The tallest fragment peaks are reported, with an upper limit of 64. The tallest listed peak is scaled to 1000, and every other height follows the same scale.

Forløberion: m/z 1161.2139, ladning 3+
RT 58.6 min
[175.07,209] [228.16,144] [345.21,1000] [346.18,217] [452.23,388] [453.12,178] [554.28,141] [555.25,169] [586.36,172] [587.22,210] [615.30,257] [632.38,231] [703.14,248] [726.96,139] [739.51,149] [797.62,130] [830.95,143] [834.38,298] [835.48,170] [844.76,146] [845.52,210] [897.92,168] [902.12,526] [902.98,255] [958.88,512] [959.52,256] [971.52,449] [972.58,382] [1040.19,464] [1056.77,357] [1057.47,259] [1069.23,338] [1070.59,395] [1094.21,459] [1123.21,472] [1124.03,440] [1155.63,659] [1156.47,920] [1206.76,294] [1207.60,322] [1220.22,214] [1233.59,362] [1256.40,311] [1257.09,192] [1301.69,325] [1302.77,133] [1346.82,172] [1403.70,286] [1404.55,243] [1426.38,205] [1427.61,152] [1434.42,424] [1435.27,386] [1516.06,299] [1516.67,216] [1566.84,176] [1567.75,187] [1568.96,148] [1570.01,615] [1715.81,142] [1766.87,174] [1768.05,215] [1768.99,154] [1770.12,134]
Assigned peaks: y1 = 175.07 | y3 = 345.21 | y6 = 632.38 | y8 = 834.38 | y9 = 971.52 | y10 = 1070.59 | y11 = 1233.59 | y12 = 1346.82 | y13 = 1403.70 | y14 = 1566.84 | y16 2+ = 897.92 | y25 2+ = 1434.42 | y26 2+ = 1516.06 | y27 3+ = 1056.77 | y29 3+ = 1123.21 | b4 = 452.23 | b5 = 615.30 | b12 2+ = 726.96 | b14 2+ = 844.76 | b15 2+ = 902.12 | b16 2+ = 958.88 | b17 2+ = 1040.19 | b20 2+ = 1206.76 | b21 2+ = 1256.40 | a5 = 587.22 | y8 isotope = 835.48 | y13 isotope = 1404.55 | y14 isotope = 1567.75
Ranking:
#1 DAQHYGGWEHRDVHNIYGLYVHMATADGLR	0.99
Modified residues: none; Molecular formula: C154H221N47O45S; Calculated monoisotopic mass: 3480.6170 Da; Cleavages seen: 17 of 29; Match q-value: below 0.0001; Species: Homo sapiens; Precursor neutral mass: 3480.620 Da; Order not shown by the fragments: A2-Q3, G6-D12, V13-H14, M23-A24, T25-D27, G28-L29

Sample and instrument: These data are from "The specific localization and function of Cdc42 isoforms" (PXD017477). Organism: Homo sapiens. The sample: strain: HEK; material: cell lysate; extract: GFP-Trap immunoprecipitation, on-bead trypsin/LysC digest; time: 2 days after transfection. Peptides were produced with trypsin as the protease. The fragmentation method was HCD, and the measurements were made on Orbitrap Fusion. Fragment m/z values are accurate only to about 0.5.